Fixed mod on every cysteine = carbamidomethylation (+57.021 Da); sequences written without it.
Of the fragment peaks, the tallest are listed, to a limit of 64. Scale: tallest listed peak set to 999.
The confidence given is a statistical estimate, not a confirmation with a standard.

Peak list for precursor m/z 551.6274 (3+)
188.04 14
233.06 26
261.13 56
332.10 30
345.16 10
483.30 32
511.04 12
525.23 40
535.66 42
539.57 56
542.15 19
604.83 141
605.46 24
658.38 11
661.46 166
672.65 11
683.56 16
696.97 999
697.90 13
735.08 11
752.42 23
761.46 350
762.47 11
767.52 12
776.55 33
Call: MEALNEYIR(+10.01)PQLR(+10.01) - confident
PTMs: a heavy SILAC label on R9 and a heavy SILAC label on R13
Elemental formula: C59[13C]12H117N13[15N]8O21S
Calculated monoisotopic mass: 1651.8619 Da
Error: -0.9 ppm
Share of listed intensity explained: 83%
Bond coverage: 4 of 12
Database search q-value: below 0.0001
Protein's organism: Staphylococcus aureus
Order not shown by the fragments: N5-R13
Fragment annotation:
| m/z | ion |
|---|---|
| 604.83 | y9++ |
| 661.46 | y10++ |
| 696.97 | y11++ |
| 761.46 | y12++ |
| 261.13 | b2 |
| 332.10 | b3 |
| 752.42 | y12-H2O++ |
| 233.06 | a2 |

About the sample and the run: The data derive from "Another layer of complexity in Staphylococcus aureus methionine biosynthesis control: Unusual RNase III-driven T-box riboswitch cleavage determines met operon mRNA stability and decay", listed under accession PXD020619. The biological material was derived from Staphylococcus aureus subsp. aureus str. Newman. Conditions of this sample: strain: Newman; material: cells; medium: chemically defined medium without methionine; treatment: methionine addition after methionine deprivation; dose: 10 mM methionine. Proteolytic enzyme: trypsin. Fragment m/z values are accurate only to about 0.5.